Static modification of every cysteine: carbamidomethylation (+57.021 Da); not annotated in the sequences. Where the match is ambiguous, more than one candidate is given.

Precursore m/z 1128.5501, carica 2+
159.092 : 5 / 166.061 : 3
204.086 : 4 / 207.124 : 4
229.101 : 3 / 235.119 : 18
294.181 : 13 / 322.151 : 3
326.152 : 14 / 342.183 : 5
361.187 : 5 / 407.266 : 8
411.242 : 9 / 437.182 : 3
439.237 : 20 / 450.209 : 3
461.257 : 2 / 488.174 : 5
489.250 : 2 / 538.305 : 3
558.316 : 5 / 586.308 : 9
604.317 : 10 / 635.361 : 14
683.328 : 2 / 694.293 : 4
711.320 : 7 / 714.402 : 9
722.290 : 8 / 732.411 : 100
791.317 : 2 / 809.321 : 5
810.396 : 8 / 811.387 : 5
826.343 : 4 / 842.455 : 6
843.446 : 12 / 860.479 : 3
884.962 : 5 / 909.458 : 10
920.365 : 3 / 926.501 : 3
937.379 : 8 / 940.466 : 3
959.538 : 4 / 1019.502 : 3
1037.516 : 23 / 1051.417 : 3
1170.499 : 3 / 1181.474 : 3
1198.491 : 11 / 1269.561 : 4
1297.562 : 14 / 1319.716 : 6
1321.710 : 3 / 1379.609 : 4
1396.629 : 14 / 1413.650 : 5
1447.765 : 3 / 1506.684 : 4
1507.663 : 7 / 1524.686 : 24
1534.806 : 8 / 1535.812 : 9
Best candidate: WGEDPHSQGGFVVQPPMLFK
Confidence: 0.99
Runners-up: nothing close
Formula: C105H150N26O28S
Bond coverage: 13 of 19
Neutral mass: 2255.086 Da
Stretches of unproven order: W1-D4, P5-H6, F19-K20
Peaks accounted for: 732.411 y6, 1524.686 b14, 439.237 int. PPML, 235.119 int. PH, 635.361 y5, 1396.629 b13, 326.152 int. PPM, 1297.562 b12, 294.181 y2, 843.446 y7-NH3, 1198.491 b11, 586.308 int. PPMLF, 1535.812 y14 iso1, 937.379 b8, 1534.806 y14, 722.290 b6, 407.266 y3, 1507.663 b14-NH3, 1319.716 y12, 809.321 b7, 884.962 y16++, 488.174 b4, 361.187 int. GGFV, 342.183 int. PML, 159.092 immonium W, 694.293 a6, 207.124 int. PH-CO, 959.538 y8, 1506.684 b14-H2O, 1269.561 a12, 1379.609 b13-NH3, 229.101 int. PM, 538.305 y4, 1170.499 a11, 450.209 int. PHSQ, 1447.765 y13, 1051.417 b10, 1181.474 b11-NH3, 322.151 int. PHS, 791.317 b7-H2O, 489.250 int. PMLF

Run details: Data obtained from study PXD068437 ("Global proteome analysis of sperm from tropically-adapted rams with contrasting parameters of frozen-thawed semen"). The sample material stems from Ovis aries. Sample details: strain: hair sheep. Cleaved with trypsin. The peptides were measured on Q Exactive Plus.